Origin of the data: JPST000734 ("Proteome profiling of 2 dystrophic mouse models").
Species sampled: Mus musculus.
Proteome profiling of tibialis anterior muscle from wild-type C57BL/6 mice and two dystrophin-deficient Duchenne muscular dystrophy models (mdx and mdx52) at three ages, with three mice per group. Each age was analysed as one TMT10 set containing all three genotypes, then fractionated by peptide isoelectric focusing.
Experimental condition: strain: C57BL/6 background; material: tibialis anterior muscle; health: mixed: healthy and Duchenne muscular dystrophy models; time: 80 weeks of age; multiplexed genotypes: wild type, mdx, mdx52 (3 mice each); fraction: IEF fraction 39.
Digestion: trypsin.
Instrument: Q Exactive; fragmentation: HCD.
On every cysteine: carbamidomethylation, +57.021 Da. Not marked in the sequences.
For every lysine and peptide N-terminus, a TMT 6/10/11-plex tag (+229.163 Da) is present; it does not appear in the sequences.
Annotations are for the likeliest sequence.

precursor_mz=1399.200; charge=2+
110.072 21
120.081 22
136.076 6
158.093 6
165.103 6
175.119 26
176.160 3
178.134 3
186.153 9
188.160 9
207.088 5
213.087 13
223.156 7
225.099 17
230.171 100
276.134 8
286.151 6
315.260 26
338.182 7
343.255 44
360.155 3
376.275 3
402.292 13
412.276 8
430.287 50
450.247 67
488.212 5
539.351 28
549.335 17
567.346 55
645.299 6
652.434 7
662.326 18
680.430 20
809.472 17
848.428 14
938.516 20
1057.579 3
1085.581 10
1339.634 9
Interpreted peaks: 110.07 is imm. H, 120.08 is imm. F, 136.08 is imm. Y, 158.09 is y1-NH3, 175.12 is y1, 207.09 is internal-SH-H2O, 213.09 is internal-PD, 225.10 is internal-SH, 230.17 is intact tag, 276.13 is internal-FQ, 286.15 is y2-NH3, 315.26 is a1, 338.18 is internal-SHI, 343.26 is b1, 360.16 is internal-PDF, 402.29 is a2, 412.28 is b2-H2O, 430.29 is b2, 450.25 is y3, 488.21 is internal-PDFQ, 539.35 is a3, 549.34 is b3-H2O, 567.35 is b3, 645.30 is y5-NH3, 652.43 is a4, 662.33 is y5, 680.43 is b4, 809.47 is b5, 848.43 is y7, 938.52 is b6, 1085.58 is b7
Candidate sequences:
#1 LSHIEEFISSSPTYESVPDFQR, secure
PTMs: only the fixed ones; Molecular formula: C123[13C]4H190N29[15N]O41; Monoisotopic mass: 2796.3809 Da; Share of listed intensity explained: 93%; Bonds covered: 11 of 21; From protein: AMP deaminase 1 (Ampd1, Q3V1D3); Position in protein: 94-115; Species: Mus musculus; Precursor neutral mass: 2796.385 Da; Residues whose order the peaks leave open: I8-E15, S16-V17, P18-D19, F20-Q21